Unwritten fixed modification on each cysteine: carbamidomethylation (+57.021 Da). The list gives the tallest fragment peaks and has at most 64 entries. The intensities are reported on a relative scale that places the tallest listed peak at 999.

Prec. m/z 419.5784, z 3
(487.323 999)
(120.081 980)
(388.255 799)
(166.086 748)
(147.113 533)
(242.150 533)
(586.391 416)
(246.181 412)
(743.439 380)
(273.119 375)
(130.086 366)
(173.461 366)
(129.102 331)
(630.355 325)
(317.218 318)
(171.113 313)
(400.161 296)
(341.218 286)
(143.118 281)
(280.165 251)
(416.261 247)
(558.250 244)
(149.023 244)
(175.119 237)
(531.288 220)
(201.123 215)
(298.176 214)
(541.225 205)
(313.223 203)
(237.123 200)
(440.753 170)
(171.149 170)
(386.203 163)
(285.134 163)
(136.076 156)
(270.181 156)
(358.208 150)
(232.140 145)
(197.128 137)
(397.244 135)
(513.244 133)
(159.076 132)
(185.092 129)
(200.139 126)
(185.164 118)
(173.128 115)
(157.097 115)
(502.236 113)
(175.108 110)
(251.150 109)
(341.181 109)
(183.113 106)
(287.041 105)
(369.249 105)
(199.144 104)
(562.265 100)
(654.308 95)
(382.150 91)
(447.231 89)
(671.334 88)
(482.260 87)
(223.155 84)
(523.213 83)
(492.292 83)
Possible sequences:
1. TGNIGDIVVAAVK	almost certain, 99%
PTMs: none
Matched intensity: 42%
Bonds covered: 10 of 12
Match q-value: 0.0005
Residues whose order the peaks leave open: T1-G2, G5-D6
Peak annotations:
y1: 147.113
y2: 246.181
y3: 317.218
y4: 388.255
y5: 487.323
y6: 586.391
b2: 159.076
b3: 273.119
b4: 386.203
b6: 558.250
b7: 671.334
y1-H2O: 129.102
y1-NH3: 130.086
b6-NH3: 541.225
b7-NH3: 654.308
a4: 358.208
internal VAA: 242.150
internal VVA: 270.181
internal VVAA: 341.218

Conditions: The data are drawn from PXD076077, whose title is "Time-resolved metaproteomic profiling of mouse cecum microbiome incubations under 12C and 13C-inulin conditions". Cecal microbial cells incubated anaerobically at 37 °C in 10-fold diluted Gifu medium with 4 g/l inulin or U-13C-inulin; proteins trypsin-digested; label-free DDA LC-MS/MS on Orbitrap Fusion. Digested with trypsin. Instrument: Orbitrap Fusion, HCD.